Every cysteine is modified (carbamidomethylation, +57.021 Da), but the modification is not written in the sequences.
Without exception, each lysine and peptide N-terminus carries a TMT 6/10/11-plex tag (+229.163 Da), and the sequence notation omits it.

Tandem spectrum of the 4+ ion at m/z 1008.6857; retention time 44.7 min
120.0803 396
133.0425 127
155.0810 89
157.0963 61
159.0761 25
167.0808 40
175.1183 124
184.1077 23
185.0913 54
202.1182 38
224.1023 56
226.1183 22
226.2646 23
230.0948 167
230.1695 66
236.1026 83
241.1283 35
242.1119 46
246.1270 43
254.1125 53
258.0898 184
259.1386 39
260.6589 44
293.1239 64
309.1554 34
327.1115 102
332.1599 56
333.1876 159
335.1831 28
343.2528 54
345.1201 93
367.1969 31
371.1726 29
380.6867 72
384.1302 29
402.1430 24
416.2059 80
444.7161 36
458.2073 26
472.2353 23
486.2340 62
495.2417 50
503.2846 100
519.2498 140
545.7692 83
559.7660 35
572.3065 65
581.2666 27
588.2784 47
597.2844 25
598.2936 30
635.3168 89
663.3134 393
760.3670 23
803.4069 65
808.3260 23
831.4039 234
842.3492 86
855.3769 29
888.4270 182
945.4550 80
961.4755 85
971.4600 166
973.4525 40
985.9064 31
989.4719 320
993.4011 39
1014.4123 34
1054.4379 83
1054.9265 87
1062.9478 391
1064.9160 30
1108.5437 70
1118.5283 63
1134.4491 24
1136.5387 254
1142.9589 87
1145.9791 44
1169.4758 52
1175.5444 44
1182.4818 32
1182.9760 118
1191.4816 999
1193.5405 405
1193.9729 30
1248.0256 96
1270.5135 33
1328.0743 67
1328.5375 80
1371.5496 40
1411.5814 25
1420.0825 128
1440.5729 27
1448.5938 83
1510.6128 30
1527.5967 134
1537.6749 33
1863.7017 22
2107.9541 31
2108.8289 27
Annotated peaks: 175.1183 (y1+); 333.1876 (y3+); 519.2498 (y5+); 808.3260 (y7+); 993.4011 (y9+); 1270.5135 (y12+); 1527.5967 (y14+); 842.3492 (y15++); 985.9064 (y18++); 1014.4123 (y19++); 1062.9478 (y20++); 1142.9589 (y21++); 1191.4816 (y22++); 1248.0256 (y23++); 1371.5496 (y25++); 1420.0825 (y26++); 1448.5938 (y27++); 343.2528 (b1+); 503.2846 (b2+); 663.3134 (b3+); 760.3670 (b4+); 831.4039 (b5+); 888.4270 (b6+); 989.4719 (b7+); 1136.5387 (b8+); 1537.6749 (b12+); 259.1386 (y2-NH3+); 1054.4379 (y20-NH3++); 1134.4491 (y21-NH3++); 1182.4818 (y22-H2O++); 1182.9760 (y22-NH3++); 1411.5814 (y26-NH3++); 971.4600 (b7-H2O+); 1118.5283 (b8-H2O+); 1175.5444 (b9-H2O+); 635.3168 (a3+); 803.4069 (a5+); 961.4755 (a7+); 1108.5437 (a8+); 155.0810 (int. GP); 157.0963 (int. PS-CO); 159.0761 (int. GT); 167.0808 (int. PS-H2O); 185.0913 (int. PS); 224.1023 (int. GPS-H2O); 226.1183 (int. PAG); 230.0948 (int. CP-CO); 242.1119 (int. GPS); 258.0898 (int. CP); 327.1115 (int. PSC-H2O); 345.1201 (int. PSC); 371.1726 (int. CLP); 402.1430 (int. GPSC); 458.2073 (int. PSCL); 598.2936 (int. PGGTER); 120.0803 (immonium F); 133.0425 (immonium C(cam)); 230.1695 (intact tag)
Ranking: {"LCCPAGTFGPSCLPCPGGTERPCGGYGQCEGEGTR": 0.99}
Theoretical neutral mass: 4030.7150 Da
Share of listed intensity explained: 75%
Backbone bonds with an ion: 24 of 34
Protein: Protein disulfide isomerase CRELD1 (CRELD1, Q96HD1)
Residues: 141-175
Species: Homo sapiens

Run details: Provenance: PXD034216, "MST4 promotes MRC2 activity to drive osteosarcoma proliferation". The material is from Homo sapiens. The sample: strain: SaOS-2; material: osteosarcoma cells; tmt mix: MST4 overexpression and empty vector control, three replicates each. Digestion enzyme: trypsin. Instrument = Orbitrap Fusion; fragmentation = HCD.